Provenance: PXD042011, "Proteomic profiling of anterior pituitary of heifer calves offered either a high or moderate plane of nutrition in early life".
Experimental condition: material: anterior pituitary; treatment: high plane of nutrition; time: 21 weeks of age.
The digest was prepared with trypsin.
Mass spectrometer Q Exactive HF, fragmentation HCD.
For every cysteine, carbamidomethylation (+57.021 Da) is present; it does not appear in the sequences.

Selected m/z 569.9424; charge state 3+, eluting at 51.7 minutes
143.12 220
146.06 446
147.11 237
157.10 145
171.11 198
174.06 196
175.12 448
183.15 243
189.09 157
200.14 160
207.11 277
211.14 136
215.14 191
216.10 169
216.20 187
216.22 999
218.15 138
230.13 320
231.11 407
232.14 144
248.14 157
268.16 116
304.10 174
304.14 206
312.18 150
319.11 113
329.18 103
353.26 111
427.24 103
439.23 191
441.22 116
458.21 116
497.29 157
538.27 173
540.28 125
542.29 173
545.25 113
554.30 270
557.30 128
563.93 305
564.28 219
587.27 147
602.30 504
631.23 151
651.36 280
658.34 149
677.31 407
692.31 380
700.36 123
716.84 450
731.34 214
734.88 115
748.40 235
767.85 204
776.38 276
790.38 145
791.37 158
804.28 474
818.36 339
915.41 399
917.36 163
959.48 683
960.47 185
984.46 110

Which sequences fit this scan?
QFFDRVPSEYTYR, 99%

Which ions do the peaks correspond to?
175.12 -> y1, 439.23 -> y3, 602.30 -> y4, 731.34 -> y5, 818.36 -> y6, 915.41 -> y7, 458.21 -> y7^2, 716.84 -> y11^2, 790.38 -> y12^2, 677.31 -> b5-NH3, 776.38 -> b6-NH3, 959.48 -> b8-H2O, 960.47 -> b8-NH3, 545.25 -> b9-NH3^2, 248.14 -> a2, 563.93 -> precursor-H2O^3, 564.28 -> precursor-NH3^3